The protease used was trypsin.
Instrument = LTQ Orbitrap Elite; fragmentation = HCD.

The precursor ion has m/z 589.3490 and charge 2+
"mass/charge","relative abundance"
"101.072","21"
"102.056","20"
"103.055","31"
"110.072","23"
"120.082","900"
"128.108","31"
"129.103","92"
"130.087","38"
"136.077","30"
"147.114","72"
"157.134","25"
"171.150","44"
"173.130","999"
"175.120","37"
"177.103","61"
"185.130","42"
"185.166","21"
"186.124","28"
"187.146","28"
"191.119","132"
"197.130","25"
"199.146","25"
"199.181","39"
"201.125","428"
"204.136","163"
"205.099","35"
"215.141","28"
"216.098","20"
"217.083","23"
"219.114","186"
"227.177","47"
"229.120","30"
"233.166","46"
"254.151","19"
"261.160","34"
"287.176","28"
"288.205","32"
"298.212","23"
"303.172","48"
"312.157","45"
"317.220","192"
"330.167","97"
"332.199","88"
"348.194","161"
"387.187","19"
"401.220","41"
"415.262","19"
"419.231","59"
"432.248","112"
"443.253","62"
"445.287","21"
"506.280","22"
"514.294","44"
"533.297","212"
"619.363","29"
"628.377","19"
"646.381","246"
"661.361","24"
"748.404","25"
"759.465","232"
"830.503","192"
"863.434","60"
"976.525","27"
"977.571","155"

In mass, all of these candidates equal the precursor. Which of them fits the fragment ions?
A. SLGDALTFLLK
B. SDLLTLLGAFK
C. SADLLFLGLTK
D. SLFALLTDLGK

D
b and y ion matches: 3 for A, 1 for B, 2 for C and 12 for D.

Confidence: 0.99
Peak annotations: 173.130 = a2, 120.082 = imm F, 201.125 = b2, 646.381 = y6, 759.465 = y7, 533.297 = y5, 830.503 = y8, 317.220 = y3, 219.114 = internal-FA, 204.136 = y2, 348.194 = b3, 977.571 = y9, 191.119 = internal-FA-CO, 432.248 = y4, 330.167 = internal-LTD, 129.103 = y1-H2O, 332.199 = internal-LFA, 147.114 = y1, 443.253 = internal-LLTD, 419.231 = b4, 227.177 = internal-LL, 233.166 = internal-LF-CO, 312.157 = internal-LTD-H2O, 185.130 = internal-AL, 401.220 = b4-H2O, 199.181 = internal-LL-CO, 130.087 = y1-NH3, 261.160 = internal-LF, 229.120 = internal-DL, 187.146 = internal-LT-CO, 186.124 = y2-H2O, 215.141 = internal-LT, 197.130 = internal-LT-H2O, 157.134 = internal-AL-CO, 298.212 = internal-ALL, 217.083 = internal-TD, 445.287 = internal-LFAL, 387.187 = internal-TDLG